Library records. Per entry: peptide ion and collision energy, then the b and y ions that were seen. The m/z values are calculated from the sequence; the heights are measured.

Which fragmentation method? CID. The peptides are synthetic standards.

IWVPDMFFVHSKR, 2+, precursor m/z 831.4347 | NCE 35
300.171: 20 (b2); 390.246: 4 (y3); 399.239: 7 (b3)
526.279: 11 (y8++); 527.305: 9 (y4); 583.792: 2 (y9++)
611.319: 1 (b5); 626.373: 6 (y5); 632.319: 100 (y10++)
681.853: 51 (y11++); 742.359: 2 (b6); 773.442: 9 (y6)
774.893: 8 (y12++); 889.428: 1 (b7); 920.510: 7 (y7)
1036.496: 1 (b8); 1051.551: 10 (y8); 1135.564: 2 (b9)
1166.578: 3 (y9); 1263.630: 81 (y10); 1272.623: 3 (b10)
1362.699: 9 (y11); 1487.750: 3 (b12)

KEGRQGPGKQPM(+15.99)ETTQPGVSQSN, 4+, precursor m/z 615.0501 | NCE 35
220.093: 3 (y2); 435.183: 20 (y4); 547.939: 4 (b15+++)
582.318: 52 (b11++); 591.273: 100 (y6); 641.983: 7 (b18+++)
675.006: 63 (b19+++); 688.326: 20 (y7); 704.016: 16 (b20+++)
746.703: 32 (b21+++); 775.713: 12 (b22+++); 777.033: 9 (y22+++)
885.434: 3 (b16++)

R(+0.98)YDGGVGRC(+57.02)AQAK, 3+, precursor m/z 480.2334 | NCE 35
218.150: 2 (y2); 275.616: 26 (b5++); 321.156: 2 (b2)
367.192: 1 (y6++); 395.703: 21 (y7++); 417.246: 1 (y4)
445.237: 5 (y8++); 473.748: 5 (y9++); 502.259: 100 (y10++)
547.246: 1 (b10++); 559.772: 83 (y11++); 577.276: 2 (y5)
641.304: 60 (y12++); 646.794: 5 (b12++)

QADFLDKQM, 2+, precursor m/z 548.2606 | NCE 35
200.103: 8 (b2); 261.123: 25 (y4++); 278.117: 25 (y2)
315.130: 8 (b3); 391.199: 17 (y6++); 406.212: 50 (y3)
409.706: 8 (b7++); 448.713: 17 (y7++); 462.198: 8 (b4)
473.735: 58 (b8++); 484.231: 67 (y8++); 521.239: 100 (y4)
575.282: 8 (b5); 634.323: 58 (y5); 690.309: 25 (b6)
781.391: 25 (y6); 818.404: 58 (b7); 896.418: 33 (y7)
946.463: 25 (b8)

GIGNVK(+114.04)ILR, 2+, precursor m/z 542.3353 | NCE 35
171.113: 4 (b2); 175.119: 15 (y1); 228.134: 4 (b3)
288.203: 25 (y2); 322.216: 2 (y4++); 342.177: 6 (b4)
371.750: 8 (y5++); 401.287: 40 (y3); 428.772: 10 (y6++)
441.246: 19 (b5); 455.279: 3 (b8++); 457.283: 100 (y7++)
513.825: 31 (y8++); 643.425: 75 (y4); 683.383: 18 (b6)
742.493: 23 (y5); 796.468: 17 (b7); 856.536: 7 (y6)
909.552: 27 (b8); 913.558: 36 (y7)

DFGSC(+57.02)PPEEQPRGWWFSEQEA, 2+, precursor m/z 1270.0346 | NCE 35
563.231: 1 (y5); 567.187: 1 (b5); 710.299: 2 (y6)
890.335: 2 (b8); 896.378: 3 (y7); 986.945: 100 (y16++)
1019.378: 4 (b9); 1066.960: 13 (y17++); 1096.960: 1 (b18++)
1110.476: 3 (y18++); 1139.479: 12 (y9); 1147.436: 6 (b10)
1160.990: 8 (b19++); 1212.521: 3 (y20++); 1225.511: 16 (b20++)
1392.633: 16 (y11); 1400.590: 2 (b12); 1520.692: 5 (y12)
1643.691: 5 (b14); 1649.734: 3 (y13); 1829.770: 5 (b15)
1875.830: 2 (y15); 1972.882: 5 (y16); 1976.839: 4 (b16)

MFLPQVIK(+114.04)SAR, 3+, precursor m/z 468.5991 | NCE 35
175.119: 2 (y1); 246.156: 2 (y2); 279.116: 25 (b2)
288.167: 3 (y4++); 333.188: 10 (y3); 344.709: 14 (y5++)
392.200: 13 (b3); 394.243: 6 (y6++); 458.272: 3 (y7++)
489.253: 2 (b4); 506.799: 100 (y8++); 536.305: 2 (b8++)
563.341: 56 (y9++); 575.326: 16 (y4); 579.821: 1 (b9++)
617.312: 5 (b5); 636.875: 63 (y10++); 688.410: 6 (y5)
716.380: 8 (b6); 787.478: 2 (y6); 829.464: 1 (b7)

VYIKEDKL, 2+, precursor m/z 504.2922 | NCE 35
260.197: 13 (y2); 263.139: 63 (b2); 373.226: 21 (y6++)
375.224: 21 (y3); 376.223: 11 (b3); 438.745: 39 (b7++)
454.758: 44 (y7++); 632.361: 46 (y5); 633.361: 27 (b5)
745.445: 100 (y6); 748.388: 22 (b6); 876.483: 14 (b7)
908.509: 10 (y7)

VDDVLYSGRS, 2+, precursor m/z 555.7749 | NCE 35
215.103: 5 (b2); 262.151: 1 (y2); 319.172: 18 (y3)
330.130: 19 (b3); 406.204: 44 (y4); 429.198: 24 (b4)
448.727: 2 (y8++); 503.254: 76 (b9++); 506.241: 1 (y9++)
542.282: 34 (b5); 569.268: 100 (y5); 682.352: 76 (y6)
705.345: 23 (b6); 781.420: 8 (y7); 792.377: 9 (b7)
849.399: 2 (b8); 896.447: 17 (y8); 1005.500: 3 (b9)
1011.474: 2 (y9)

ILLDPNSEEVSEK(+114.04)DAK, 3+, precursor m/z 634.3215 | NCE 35
227.175: 10 (b2); 340.259: 2 (b3); 445.733: 1 (y7++)
455.286: 5 (b4); 575.315: 2 (y4); 704.357: 1 (y5)
723.839: 24 (y12++); 781.352: 18 (y13++); 791.389: 4 (y6)
837.894: 100 (y14++); 842.407: 7 (b14++); 894.437: 9 (y15++)
1011.499: 1 (b9)

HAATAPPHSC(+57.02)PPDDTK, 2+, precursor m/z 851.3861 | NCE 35
248.160: 4 (y2); 280.140: 3 (b3); 363.187: 16 (y3)
381.188: 8 (b4); 452.225: 38 (b5); 460.195: 4 (y8++)
528.724: 4 (y9++); 549.278: 2 (b6); 575.267: 3 (y5)
625.777: 8 (y11++); 661.296: 3 (y12++); 670.296: 3 (b13++)
672.320: 48 (y6); 711.820: 1 (y13++); 727.810: 21 (b14++)
747.338: 24 (y14++); 778.333: 7 (b15++); 783.390: 16 (b8)
832.351: 17 (y7); 870.422: 14 (b9); 919.383: 11 (y8)
1030.452: 26 (b10); 1056.442: 14 (y9); 1127.505: 2 (b11)
1153.494: 6 (y10); 1250.547: 100 (y11); 1321.584: 8 (y12)
1339.585: 7 (b13); 1422.632: 8 (y13); 1454.612: 10 (b14)
1493.669: 19 (y14); 1564.706: 1 (y15)

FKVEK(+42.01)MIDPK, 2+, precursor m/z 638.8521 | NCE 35
244.166: 34 (y2); 276.171: 4 (b2); 359.193: 2 (y3)
375.239: 2 (b3); 504.282: 2 (b4); 565.318: 1 (y9++)
603.317: 2 (y5); 674.387: 1 (b5); 773.423: 4 (y6)
805.428: 1 (b6); 902.465: 5 (y7); 918.512: 7 (b7)
1001.534: 14 (y8); 1033.539: 100 (b8)